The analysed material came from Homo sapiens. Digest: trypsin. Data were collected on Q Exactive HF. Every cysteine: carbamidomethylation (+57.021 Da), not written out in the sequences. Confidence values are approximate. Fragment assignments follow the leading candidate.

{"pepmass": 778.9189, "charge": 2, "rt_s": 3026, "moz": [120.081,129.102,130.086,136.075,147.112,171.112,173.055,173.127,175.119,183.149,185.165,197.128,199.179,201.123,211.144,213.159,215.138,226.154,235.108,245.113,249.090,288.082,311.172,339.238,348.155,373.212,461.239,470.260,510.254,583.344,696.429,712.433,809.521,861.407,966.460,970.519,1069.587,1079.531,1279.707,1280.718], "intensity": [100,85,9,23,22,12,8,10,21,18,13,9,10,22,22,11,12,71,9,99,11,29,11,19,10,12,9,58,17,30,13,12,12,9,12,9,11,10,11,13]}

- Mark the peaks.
  245.11,y2 +PE
470.26,y4 +PK
583.34,y5 +L
696.43,y6 +I
173.06,b2 +GD
288.08,b3 +D
861.41,b8
339.24,LPK internal
348.16,TM(ox)V internal
461.24,ITM(ox)V internal

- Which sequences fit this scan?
  GDDITM(ox)VLILPKPE
Estimated probability: 99%

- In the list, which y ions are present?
  y2, y4, y5 and y6.

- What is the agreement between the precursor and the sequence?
  Referenced to the computed m/z of 778.9156, the error is +4.2 ppm.

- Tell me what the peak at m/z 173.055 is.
  That peak, m/z 173.055, is b2: the first 2 residues (GD), charge 1+.